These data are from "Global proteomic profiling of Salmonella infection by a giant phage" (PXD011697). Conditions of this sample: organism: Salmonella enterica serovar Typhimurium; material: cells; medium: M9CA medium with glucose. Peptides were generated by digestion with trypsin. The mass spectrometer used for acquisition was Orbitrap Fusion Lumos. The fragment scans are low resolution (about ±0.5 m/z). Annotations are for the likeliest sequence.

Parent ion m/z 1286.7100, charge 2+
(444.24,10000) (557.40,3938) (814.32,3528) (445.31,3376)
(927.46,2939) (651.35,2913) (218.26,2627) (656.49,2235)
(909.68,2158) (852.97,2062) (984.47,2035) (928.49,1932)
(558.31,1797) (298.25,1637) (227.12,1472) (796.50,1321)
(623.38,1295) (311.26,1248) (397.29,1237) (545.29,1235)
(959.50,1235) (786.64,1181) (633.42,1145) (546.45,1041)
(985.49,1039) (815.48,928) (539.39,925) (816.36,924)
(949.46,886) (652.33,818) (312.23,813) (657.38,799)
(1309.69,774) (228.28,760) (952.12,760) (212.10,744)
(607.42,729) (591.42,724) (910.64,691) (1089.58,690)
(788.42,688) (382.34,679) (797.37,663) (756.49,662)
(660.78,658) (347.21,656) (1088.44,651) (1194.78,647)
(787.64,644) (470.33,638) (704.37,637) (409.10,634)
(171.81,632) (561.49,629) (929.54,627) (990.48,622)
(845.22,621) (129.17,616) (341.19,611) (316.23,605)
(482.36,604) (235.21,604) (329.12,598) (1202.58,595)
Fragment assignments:
218.26: y2+ +AK
347.21: y3+ +E
444.24: y4+ +P
557.40: y5+ +L
656.49: y6+ +V
651.35: b6+
814.32: b7+ +Y
927.46: b8+ +L
984.47: b9+ +G
1194.78: b11+ +PL
852.97: b16++
909.68: b17++ +L
129.17: y1-H2O+
329.12: y3-H2O+
539.39: y5-H2O+
623.38: a6+
796.50: b15++ or b7-H2O+
445.31: y4+ iso1
558.31: y5+ iso1
652.33: b6+ iso1
657.38: y6+ iso1
815.48: b7+ iso1
928.49: b8+ iso1
985.49: b9+ iso1
Proposed peptides:
  LGQSQHYLGPLNGPELLVVLPEAK, probability 99%
Molecular formula: C118H190N30O34; Precursor error: -0.2 ppm; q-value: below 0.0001; Neutral mass: 2571.405 Da; Order not shown by the fragments: L1-H6, P10-L11, N12-L16, A23-K24